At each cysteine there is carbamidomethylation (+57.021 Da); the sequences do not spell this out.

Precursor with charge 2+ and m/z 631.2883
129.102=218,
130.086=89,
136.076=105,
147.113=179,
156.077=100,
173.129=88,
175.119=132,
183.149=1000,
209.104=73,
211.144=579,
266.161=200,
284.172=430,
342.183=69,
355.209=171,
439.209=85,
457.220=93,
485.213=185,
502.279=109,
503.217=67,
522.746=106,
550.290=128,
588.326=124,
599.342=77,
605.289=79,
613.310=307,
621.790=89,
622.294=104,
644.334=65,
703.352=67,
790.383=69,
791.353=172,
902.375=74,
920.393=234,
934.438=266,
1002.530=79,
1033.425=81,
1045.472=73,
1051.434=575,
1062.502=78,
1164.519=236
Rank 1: PLMECEFAHK
Confidence: 0.99
Other possibilities: none
Formula: C55H84N14O16S2; Matched intensity: 71%; Taxon: Dicentrarchus labrax; Observed mass: 1260.562 Da; Peptide ends: one end was not made by the enzyme; Residues whose order the peaks leave open: C5-E6
Peak assignments: [(129.10, "y1-H2O"), (130.09, "y1-NH3"), (147.11, "y1"), (183.15, "a2"), (209.10, "AH internal"), (211.14, "b2"), (266.16, "y2-H2O"), (284.17, "y2"), (342.18, "b3"), (355.21, "y3"), (485.21, "EFAH internal"), (502.28, "y4"), (613.31, "y5-H2O"), (791.35, "y6"), (902.38, "y7-H2O"), (920.39, "y7"), (1033.43, "y8-H2O"), (1051.43, "y8"), (1164.52, "y9")]

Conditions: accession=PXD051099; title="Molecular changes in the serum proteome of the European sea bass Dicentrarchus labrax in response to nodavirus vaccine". The sample was prepared from Dicentrarchus labrax. Experimental condition: material: blood serum. The digest was prepared with trypsin. For these measurements the instrument was Orbitrap Exploris 480.